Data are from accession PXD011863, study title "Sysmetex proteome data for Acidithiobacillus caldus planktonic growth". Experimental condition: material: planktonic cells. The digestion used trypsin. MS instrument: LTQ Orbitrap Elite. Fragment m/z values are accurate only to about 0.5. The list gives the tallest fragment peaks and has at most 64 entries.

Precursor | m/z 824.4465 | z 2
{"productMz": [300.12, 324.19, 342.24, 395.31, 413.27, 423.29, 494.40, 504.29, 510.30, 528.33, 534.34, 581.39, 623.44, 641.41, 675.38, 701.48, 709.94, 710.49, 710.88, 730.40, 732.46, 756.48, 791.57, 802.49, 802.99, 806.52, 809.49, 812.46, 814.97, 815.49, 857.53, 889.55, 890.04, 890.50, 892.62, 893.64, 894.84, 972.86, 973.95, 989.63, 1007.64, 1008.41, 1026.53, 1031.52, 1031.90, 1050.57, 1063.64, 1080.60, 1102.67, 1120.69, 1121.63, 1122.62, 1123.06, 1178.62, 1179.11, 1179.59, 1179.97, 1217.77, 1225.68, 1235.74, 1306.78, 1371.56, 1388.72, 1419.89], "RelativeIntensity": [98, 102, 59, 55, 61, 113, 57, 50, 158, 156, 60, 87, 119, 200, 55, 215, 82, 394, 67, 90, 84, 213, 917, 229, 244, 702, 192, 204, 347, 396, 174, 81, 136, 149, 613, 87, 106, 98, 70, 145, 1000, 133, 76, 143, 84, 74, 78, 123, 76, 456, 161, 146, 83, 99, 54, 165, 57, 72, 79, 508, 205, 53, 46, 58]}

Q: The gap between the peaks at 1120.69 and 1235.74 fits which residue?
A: The difference is 115.05, which corresponds to aspartate (D), residue mass 115.03.

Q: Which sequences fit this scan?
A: EVLADLDTPLSAYLK (very strong, 99%)

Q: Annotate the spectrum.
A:
* 324.19 = b3-H2O
* 342.24 = b3
* 395.31 = b4-H2O
* 413.27 = b4
* 423.29 = y3
* 494.40 = y4
* 504.29 = y9^2
* 510.30 = b5-H2O
* 528.33 = b5
* 581.39 = y5
* 623.44 = b6-H2O
* 641.41 = b6
* 701.48 = y13-H2O^2
* 710.49 = y13^2
* 756.48 = b7
* 791.57 = y7
* 815.49 = parent-H2O^2
* 857.53 = b8
* 892.62 = y8
* 893.64 = y8 M+1
* 989.63 = y9-H2O
* 1007.64 = y9
* 1050.57 = b10-NH3
* 1102.67 = y10-H2O
* 1120.69 = y10
* 1121.63 = y10 M+1
* 1217.77 = y11-H2O
* 1225.68 = b12
* 1235.74 = y11
* 1306.78 = y12
* 1388.72 = b13
* 1419.89 = y13

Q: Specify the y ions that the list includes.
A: y3, y4, y5, y7, y8, y9, y10, y11, y12 and y13.